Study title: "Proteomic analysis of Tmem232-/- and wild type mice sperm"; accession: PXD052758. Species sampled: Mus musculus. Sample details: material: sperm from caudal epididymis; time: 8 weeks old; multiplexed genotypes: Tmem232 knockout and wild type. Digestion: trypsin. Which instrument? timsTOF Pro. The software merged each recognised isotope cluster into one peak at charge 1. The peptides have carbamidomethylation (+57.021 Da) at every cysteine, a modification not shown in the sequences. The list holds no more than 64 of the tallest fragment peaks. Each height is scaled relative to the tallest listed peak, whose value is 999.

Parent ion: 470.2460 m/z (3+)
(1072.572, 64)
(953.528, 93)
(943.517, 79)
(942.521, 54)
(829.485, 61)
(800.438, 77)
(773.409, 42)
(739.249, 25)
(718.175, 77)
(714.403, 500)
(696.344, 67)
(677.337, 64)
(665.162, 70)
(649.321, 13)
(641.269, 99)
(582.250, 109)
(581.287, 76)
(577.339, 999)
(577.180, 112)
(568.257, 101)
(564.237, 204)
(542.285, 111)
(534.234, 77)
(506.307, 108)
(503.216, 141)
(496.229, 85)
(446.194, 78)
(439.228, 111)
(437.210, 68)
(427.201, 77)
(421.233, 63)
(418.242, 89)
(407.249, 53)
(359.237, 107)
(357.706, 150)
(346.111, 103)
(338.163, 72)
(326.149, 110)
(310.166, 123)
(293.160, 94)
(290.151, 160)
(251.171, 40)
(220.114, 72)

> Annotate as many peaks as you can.
359.237 (y3), 506.307 (y4), 577.339 (y5), 714.403 (y6), 357.706 (y6++), 942.521 (y8), 582.250 (b5), 564.237 (b5-H2O), 290.151 (internal-AFA), 437.210 (internal-DIHA)

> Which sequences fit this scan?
{"HSIEDIHAFAIR": "firm"}